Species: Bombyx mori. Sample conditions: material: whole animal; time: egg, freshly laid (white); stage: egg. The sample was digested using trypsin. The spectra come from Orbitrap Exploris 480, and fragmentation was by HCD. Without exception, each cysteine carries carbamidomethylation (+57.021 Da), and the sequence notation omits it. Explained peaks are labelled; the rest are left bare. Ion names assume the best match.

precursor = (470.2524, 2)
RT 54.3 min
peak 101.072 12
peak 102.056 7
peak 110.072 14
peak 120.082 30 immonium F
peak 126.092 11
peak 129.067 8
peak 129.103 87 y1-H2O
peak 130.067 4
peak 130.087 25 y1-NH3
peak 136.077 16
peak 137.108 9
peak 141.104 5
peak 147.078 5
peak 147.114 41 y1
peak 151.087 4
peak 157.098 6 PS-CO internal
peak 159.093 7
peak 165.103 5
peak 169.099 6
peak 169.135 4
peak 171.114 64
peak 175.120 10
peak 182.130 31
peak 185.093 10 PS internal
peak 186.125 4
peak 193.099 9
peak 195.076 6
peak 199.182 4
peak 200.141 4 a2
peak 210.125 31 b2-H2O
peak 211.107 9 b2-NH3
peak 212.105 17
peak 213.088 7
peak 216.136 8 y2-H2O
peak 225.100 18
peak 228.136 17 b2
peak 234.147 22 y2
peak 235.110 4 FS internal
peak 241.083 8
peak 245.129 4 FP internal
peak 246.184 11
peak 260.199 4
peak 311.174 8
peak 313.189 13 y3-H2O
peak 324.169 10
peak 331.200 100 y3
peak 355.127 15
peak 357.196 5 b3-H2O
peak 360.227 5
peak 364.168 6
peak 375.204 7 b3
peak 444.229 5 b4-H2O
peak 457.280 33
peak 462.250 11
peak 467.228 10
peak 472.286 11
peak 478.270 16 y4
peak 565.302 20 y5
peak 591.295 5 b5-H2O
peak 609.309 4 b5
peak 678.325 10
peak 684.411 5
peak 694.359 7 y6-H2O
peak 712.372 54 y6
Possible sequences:
1) [+42.0106]-GKFSFPSK (confidence 0.90)
PTMs: acetylation on the N-terminus
Share of listed intensity explained: 55%
Cleavages seen: 6 of 7
Precursor neutral mass: 938.490 Da